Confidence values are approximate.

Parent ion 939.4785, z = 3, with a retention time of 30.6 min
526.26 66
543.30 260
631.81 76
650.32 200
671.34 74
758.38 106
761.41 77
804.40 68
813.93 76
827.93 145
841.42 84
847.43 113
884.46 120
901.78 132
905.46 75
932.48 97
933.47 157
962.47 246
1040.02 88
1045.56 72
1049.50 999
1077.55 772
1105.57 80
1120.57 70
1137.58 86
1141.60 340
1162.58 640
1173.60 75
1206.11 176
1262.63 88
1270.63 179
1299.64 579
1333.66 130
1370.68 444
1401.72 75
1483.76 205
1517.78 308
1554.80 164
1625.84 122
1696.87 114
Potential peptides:
  LYEEKGTDALAAALAHLSGFSQPPSSR, 0.99
PTMs: none; Molecular formula: C124H194N34O41; Intensity explained: 94%; Backbone bonds with an ion: 18 of 26; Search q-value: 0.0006; Neutral mass: 2815.414 Da; Stretches of unproven order: G6-L10, P23-R27
Assigned peaks: 1049.50 (y10), 1077.55 (y22 2+), 1162.58 (y11), 1299.64 (y12), 1370.68 (y13), 1141.60 (y23 2+), 1517.78 (b15), 543.30 (y5), 962.47 (y9), 1483.76 (y14), 650.32 (y12 2+), 1270.63 (y25 2+), 1206.11 (y24 2+), 1554.80 (y15), 933.47 (parent-H2O 3+), 827.93 (b16 2+), 901.78 (y26 3+), 1333.66 (b13), 1625.84 (y16), 884.46 (b17 2+), 1696.87 (y17), 847.43 (y25 3+), 758.38 (y7), 932.48 (y19-NH3 2+), 1262.63 (b12), 1040.02 (y21-H2O 2+), 1137.58 (b22 2+), 631.81 (b12 2+), 905.46 (y8), 1173.60 (b11-H2O), 671.34 (y6), 1120.57 (b10), 804.40 (y16-H2O 2+), 526.26 (y5-NH3)

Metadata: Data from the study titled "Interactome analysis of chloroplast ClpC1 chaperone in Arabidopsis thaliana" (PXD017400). The material is from Arabidopsis thaliana. Experimental condition: material: rosette leaf, StrepTactin affinity eluate. The digesting enzyme was trypsin. Which instrument? Q Exactive.